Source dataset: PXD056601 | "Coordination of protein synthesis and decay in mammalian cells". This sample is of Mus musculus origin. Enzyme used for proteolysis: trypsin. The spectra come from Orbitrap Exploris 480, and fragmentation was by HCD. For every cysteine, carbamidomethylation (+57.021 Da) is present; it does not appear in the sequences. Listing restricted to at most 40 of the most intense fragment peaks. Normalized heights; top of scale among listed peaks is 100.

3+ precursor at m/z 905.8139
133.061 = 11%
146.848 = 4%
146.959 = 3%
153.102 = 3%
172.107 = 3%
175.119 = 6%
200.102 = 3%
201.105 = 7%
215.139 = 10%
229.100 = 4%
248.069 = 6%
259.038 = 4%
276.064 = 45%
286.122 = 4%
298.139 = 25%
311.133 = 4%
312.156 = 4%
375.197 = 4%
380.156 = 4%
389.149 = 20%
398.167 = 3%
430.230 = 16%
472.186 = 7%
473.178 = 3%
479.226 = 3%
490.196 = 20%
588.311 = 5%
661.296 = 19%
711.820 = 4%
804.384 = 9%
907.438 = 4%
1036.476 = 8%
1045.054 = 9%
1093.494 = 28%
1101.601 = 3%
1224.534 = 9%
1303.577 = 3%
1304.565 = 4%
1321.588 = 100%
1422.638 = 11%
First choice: QAGASVLPVETEAQEHVVAQKLPGEK
Confidence: low, 60%
Precursor neutral mass: 2714.420 Da
What each peak is: a2 172.11, b2 200.10, b4-NH3 311.13, b5-NH3 398.17, y4 430.23, y19(2+) 1045.05, y20(2+) 1101.60
Probably mixed in: DCLTPMGMTSENVAER [z=2] - y1 175.12, b2 276.06, y3 375.20, b3 389.15, b4 490.20, y5 588.31, y7 804.38, y9 1036.48, y10 1093.49, y11 1224.53, y12 1321.59, y13 1422.64